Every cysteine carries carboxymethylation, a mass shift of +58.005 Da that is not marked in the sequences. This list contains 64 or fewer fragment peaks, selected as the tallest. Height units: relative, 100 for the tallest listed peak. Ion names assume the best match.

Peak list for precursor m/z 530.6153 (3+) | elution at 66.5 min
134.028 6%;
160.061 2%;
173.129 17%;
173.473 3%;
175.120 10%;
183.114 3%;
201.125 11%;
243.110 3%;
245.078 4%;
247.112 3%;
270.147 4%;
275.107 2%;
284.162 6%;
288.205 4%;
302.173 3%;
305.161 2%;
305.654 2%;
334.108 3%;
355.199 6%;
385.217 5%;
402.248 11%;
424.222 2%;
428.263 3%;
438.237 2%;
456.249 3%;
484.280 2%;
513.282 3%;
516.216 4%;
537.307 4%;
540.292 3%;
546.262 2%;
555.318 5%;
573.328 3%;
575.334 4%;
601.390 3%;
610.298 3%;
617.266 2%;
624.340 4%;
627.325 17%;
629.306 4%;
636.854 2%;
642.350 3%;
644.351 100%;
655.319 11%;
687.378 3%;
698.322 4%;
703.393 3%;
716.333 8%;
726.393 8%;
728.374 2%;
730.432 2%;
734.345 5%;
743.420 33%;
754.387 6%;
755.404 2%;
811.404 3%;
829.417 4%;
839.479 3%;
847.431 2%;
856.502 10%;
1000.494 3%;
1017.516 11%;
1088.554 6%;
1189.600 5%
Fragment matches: {"175.120": "y1", "288.205": "y2", "402.248": "y3", "644.351": "y5", "743.420": "y6", "856.502": "y7", "1017.516": "y8", "1088.554": "y9", "1189.600": "y10", "201.125": "b2", "573.328": "b6", "734.345": "b7", "847.431": "b8", "513.282": "y4-NH3", "627.325": "y5-NH3", "726.393": "y6-NH3", "839.479": "y7-NH3", "1000.494": "y8-NH3", "183.114": "b2-H2O", "270.147": "b3-H2O", "484.280": "b5-H2O", "555.318": "b6-H2O", "716.333": "b7-H2O", "829.417": "b8-H2O", "173.129": "a2", "243.110": "int(NQ)", "247.112": "int(CL-CO)", "275.107": "int(CL)", "284.162": "int(TSL-H2O)", "302.173": "int(TSL)", "334.108": "int(TAC)"}
Possible sequences:
1. VTSLTACLVNQNLR	confident
Formula: C66H116N20O23S | Calculated mass: 1588.8243 Da | Error: -0.1 ppm | Matched intensity: 73% | Bond coverage: 10 of 13 | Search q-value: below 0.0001

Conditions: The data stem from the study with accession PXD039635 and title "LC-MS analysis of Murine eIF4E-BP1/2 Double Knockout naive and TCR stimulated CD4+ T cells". The sample was taken from Mus musculus. Sample conditions: material: CD4+ T cells. Protease used: trypsin. The instrument in this experiment was Orbitrap Fusion.